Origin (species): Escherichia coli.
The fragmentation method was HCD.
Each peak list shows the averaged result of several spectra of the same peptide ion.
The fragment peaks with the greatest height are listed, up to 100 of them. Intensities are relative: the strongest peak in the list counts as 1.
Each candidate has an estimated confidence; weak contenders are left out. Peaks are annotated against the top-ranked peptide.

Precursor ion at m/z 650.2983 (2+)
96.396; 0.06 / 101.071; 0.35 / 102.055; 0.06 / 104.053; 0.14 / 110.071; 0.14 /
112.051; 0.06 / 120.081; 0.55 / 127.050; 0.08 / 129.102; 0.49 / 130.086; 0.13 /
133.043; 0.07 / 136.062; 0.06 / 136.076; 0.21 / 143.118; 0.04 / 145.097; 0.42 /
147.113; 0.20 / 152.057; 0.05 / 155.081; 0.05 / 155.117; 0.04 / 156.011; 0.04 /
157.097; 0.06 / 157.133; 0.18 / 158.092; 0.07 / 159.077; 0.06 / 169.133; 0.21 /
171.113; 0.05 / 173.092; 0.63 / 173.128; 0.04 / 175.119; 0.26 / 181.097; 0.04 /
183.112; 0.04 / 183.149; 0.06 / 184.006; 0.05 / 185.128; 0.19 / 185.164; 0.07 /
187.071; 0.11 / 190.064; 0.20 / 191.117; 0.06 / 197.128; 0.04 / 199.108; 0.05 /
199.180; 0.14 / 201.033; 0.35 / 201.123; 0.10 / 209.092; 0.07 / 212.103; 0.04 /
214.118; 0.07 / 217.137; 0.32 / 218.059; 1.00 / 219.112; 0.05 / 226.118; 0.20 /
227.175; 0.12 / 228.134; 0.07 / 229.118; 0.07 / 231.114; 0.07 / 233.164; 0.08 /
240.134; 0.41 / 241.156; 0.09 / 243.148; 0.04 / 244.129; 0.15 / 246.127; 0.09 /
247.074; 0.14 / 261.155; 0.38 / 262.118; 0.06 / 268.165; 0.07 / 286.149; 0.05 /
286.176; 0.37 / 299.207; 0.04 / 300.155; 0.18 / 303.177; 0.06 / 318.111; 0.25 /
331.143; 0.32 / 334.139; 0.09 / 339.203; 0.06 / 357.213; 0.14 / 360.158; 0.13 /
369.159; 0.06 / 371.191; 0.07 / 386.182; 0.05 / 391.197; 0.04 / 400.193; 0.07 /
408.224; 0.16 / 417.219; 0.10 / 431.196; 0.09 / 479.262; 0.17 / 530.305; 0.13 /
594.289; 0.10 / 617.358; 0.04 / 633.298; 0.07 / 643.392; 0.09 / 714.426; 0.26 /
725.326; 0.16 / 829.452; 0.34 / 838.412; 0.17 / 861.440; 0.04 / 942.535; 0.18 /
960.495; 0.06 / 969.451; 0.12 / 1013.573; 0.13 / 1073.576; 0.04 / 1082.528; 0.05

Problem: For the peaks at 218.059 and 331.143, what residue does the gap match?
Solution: Gap of 113.084 observed, consistent with residue mass 113.084 for leucine or isoleucine (L/I).

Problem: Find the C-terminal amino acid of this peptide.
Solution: Lysine, K.

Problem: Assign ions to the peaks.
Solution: {"147.113": "y1 +K", "261.155": "y2 +N", "408.224": "y3 +F", "479.262": "y4 +A", "594.289": "y5 +D", "725.326": "y6 +M", "838.412": "y7 +L", "969.451": "y8 +M", "1082.528": "y9 +L", "218.059": "b2 +GC[Carbamidomethyl]", "331.143": "b3 +L", "129.102": "y1-18", "130.086": "y1-17", "243.148": "y2-18", "244.129": "y2-17", "391.197": "y3-17", "190.064": "a2", "318.111": "MDA internal", "334.139": "DAF internal", "360.158": "LMD internal", "431.196": "LMDA internal", "104.053": "imm M", "120.081": "imm F", "133.043": "imm C(cam)"}

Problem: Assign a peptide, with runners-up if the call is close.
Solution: GC[Carbamidomethyl]LMLMDAFNK
Confidence in the match: confident, 99%

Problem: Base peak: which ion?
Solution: The signal at m/z 218.059 corresponds to b2, namely the first 2 residues (GC), charge 1+.